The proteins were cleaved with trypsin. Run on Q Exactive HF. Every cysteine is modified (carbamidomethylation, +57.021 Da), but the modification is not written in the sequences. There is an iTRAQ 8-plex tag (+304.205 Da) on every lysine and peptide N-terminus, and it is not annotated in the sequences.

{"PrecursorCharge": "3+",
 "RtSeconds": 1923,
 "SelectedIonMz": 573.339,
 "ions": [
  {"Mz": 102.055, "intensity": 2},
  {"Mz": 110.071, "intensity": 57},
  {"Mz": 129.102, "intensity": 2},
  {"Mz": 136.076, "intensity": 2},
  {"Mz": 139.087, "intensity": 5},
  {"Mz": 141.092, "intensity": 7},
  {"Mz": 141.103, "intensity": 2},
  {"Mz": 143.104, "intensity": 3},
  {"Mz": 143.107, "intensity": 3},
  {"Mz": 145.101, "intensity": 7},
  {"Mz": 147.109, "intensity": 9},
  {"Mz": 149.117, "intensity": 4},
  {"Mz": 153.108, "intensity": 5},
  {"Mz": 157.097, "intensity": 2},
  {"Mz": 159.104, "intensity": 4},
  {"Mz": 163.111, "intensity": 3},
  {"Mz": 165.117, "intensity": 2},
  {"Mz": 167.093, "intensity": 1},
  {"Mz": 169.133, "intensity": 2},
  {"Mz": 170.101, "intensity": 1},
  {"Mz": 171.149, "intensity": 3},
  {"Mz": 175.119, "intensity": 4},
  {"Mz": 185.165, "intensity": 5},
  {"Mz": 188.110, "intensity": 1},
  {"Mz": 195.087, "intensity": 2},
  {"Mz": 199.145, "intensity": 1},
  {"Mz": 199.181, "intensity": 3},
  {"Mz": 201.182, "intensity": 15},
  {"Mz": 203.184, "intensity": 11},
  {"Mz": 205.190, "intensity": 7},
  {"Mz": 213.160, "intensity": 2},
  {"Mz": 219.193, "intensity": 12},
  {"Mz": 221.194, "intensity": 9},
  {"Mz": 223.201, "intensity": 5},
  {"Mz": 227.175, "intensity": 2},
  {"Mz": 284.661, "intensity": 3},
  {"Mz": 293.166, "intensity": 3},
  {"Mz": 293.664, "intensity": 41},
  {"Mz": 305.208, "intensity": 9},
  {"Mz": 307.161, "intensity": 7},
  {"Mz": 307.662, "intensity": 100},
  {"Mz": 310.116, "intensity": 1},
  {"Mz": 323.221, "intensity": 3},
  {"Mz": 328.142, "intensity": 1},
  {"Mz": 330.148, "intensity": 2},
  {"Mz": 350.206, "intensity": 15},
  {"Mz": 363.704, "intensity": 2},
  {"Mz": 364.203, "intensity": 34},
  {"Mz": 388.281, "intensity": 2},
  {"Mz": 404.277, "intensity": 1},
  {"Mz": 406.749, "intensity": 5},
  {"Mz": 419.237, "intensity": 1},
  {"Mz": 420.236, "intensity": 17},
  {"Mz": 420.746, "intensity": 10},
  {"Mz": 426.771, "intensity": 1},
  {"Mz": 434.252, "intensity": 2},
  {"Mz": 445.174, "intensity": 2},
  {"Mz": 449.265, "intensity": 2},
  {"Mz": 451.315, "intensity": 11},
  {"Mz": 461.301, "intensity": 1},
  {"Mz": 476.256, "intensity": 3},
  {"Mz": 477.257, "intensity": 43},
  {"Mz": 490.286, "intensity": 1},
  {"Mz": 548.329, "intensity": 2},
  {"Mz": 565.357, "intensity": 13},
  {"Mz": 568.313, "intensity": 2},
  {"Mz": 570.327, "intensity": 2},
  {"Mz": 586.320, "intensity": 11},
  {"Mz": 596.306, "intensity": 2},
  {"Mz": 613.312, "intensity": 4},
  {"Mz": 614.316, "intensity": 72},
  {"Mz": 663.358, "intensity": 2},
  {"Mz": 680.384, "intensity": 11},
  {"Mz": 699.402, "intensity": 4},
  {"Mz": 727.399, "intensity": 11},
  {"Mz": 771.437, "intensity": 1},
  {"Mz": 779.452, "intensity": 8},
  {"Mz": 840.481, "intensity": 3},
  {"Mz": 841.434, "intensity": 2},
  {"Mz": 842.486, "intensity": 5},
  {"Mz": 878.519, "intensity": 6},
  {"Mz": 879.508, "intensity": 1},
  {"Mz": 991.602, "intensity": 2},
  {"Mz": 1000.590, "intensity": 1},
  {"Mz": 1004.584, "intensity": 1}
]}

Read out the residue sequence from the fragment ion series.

For precursor m/z 573.339 and charge 3+: neutral mass 1716.995 Da.

y series | from C-terminus | start H2O + H+ (19.018):
y1 451.315: +432.297 = K(+304.21)
y2 565.357: +114.042 = N
y3 680.384: +115.027 = D
y4 779.452: +99.068 = V
y5 878.519: +99.067 = V
y6 991.602: +113.083 = L/I
Gap from the last y ion to MH+: 726.40 = an unassigned stretch

b series from the N-terminal end, starting value H+ (1.007):
b1 420.236: +419.229 = a gap consistent with D, after taking off the terminal +304.21
b2 477.257: +57.021 = G
b3 614.316: +137.059 = H
b4 727.399: +113.083 = L/I
b5 840.481: +113.082 = L/I

These singly charged ions give only part of the sequence: (419.229 Da)GHLLVVDNK. I and L are not distinguished.

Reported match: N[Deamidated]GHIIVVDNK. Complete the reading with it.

Gap 419.229 -> [iTRAQ8plex]-N[Deamidated] (419.232)
The whole peptide comes to 1716.998 Da, against 1716.995 measured.

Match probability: 99%
Matched peaks:
110.071,imm. H
167.093,int GH-CO
171.149,int VV-CO
185.165,int IV-CO
195.087,int GH
199.145,int VV
199.181,int II-CO
213.160,int IV
227.175,int II
305.208,tag ion
307.662,b3^2
364.203,b4^2
420.236,b1
420.746,b5^2
449.265,a2
451.315,y1
477.257,b2
548.329,y2-NH3
565.357,y2
586.320,a3
596.306,b3-H2O
614.316,b3
663.358,y3-NH3
680.384,y3
699.402,a4
727.399,b4
779.452,y4
840.481,b5
878.519,y5
991.602,y6